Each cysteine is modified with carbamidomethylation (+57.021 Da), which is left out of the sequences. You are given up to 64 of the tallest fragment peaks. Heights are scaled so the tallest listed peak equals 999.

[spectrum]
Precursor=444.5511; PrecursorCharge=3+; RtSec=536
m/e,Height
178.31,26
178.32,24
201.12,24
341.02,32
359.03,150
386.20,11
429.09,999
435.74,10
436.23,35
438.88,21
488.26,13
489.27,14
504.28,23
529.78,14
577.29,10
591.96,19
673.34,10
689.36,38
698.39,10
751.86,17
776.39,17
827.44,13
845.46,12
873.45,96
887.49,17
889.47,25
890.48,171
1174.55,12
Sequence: NKGPLGNEEM[Oxidation]AR
P(correct): 90%
Mods: oxidation on M10
Elemental formula: C53H90N18O20S
Monoisotopic mass: 1330.6299 Da
Precursor error: +1.1 ppm
Matched intensity: 3%
Neutral mass: 1330.631 Da
Residues whose order the peaks leave open: N1-N7, E9-A11
Ions assigned: precursor-NH3+++ at 438.88; c7+ at 698.39; c8+ at 827.44; c11+ at 1174.55

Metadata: Recorded for this sample: organism: Homo sapiens; method: Orbitrap Fusion Lumos, trypsin digest, EThcD. Peptides were generated by digestion with trypsin. Fragmented using EThcD.